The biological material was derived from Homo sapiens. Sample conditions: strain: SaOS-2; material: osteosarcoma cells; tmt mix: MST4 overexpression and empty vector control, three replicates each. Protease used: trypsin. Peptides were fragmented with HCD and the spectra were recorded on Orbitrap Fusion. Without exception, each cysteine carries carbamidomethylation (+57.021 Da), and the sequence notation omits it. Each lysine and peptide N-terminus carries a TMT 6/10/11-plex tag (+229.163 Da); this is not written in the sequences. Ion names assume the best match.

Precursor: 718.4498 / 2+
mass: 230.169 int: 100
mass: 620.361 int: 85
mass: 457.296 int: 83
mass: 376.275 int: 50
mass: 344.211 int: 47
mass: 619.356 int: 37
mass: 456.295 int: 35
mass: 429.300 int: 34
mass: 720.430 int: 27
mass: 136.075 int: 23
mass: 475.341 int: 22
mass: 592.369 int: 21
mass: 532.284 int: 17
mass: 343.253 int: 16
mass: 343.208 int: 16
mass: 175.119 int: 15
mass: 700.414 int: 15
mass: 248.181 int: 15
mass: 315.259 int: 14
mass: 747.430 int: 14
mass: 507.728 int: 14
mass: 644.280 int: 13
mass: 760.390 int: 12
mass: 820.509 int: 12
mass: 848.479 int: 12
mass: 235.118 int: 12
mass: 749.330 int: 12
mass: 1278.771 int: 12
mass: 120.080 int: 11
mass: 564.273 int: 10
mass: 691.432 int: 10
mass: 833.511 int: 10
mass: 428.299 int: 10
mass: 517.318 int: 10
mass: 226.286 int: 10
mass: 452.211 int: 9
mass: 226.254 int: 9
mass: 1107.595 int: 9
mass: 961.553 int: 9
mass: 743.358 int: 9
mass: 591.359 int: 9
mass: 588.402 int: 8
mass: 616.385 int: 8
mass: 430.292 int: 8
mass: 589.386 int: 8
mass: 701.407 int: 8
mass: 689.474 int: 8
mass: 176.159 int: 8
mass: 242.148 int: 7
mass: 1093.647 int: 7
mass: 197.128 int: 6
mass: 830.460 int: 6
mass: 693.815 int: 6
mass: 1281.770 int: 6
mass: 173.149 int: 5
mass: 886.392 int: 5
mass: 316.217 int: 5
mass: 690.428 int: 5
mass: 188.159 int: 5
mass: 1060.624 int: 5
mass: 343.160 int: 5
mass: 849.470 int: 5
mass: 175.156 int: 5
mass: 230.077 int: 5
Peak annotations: 230.17 whole tag; 315.26 a1; 343.25 b1; 376.28 y1; 430.29 b2; 475.34 y2; 517.32 b3; 616.39 b4; 689.47 y4; 747.43 b5; 820.51 y5; 830.46 b6-H2O; 848.48 b6; 961.55 b7; 1060.62 b8; 1093.65 y8
First choice: LSSVMTIVK
Chance of being right: 99%
Other candidates: n/a
Modified residues: only the fixed ones | Monoisotopic mass: 1434.8886 Da | Mass error: -2.5 ppm | Share of listed intensity explained: 29% | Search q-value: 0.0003 | Protein's organism: Homo sapiens | Measured neutral mass: 1434.885 Da | Residues the ladder does not order: none